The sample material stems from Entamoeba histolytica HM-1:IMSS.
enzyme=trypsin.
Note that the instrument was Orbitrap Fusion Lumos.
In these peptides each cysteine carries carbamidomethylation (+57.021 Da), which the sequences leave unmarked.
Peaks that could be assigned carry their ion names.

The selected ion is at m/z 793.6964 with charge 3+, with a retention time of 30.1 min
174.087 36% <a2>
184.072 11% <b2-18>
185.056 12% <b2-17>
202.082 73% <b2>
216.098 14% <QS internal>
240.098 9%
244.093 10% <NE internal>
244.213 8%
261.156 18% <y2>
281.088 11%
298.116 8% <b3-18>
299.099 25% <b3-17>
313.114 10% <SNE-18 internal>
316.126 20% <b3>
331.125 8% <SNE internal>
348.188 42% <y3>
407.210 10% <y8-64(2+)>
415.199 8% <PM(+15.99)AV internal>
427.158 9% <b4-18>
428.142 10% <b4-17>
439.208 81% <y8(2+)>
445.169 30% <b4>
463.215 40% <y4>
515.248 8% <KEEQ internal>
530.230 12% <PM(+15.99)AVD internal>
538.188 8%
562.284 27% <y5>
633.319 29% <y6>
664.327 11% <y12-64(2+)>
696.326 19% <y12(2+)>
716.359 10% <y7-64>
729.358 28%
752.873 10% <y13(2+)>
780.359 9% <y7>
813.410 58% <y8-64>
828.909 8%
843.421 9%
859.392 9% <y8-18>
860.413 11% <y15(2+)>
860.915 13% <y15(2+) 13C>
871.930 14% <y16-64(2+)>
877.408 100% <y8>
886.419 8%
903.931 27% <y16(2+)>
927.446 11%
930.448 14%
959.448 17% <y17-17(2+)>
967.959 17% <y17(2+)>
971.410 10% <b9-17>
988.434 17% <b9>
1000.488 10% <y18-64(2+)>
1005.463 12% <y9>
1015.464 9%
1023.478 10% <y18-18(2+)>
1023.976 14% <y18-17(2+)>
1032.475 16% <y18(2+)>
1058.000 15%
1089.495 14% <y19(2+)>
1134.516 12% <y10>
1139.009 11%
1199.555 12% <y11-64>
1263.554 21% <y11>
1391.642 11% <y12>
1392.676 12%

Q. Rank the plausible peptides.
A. {"NSNEQSSQIKEEQPM(+15.99)AVDSNK": "99%"}

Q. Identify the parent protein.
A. Glycerophosphocholine acyltransferase 1 (EHI_050950, C4LTW5), residues 23 to 43.

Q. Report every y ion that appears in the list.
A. y2, y3, y4, y5, y6, y7, y8, y9, y10, y11, y12, y13, y15, y16, y17, y18 and y19.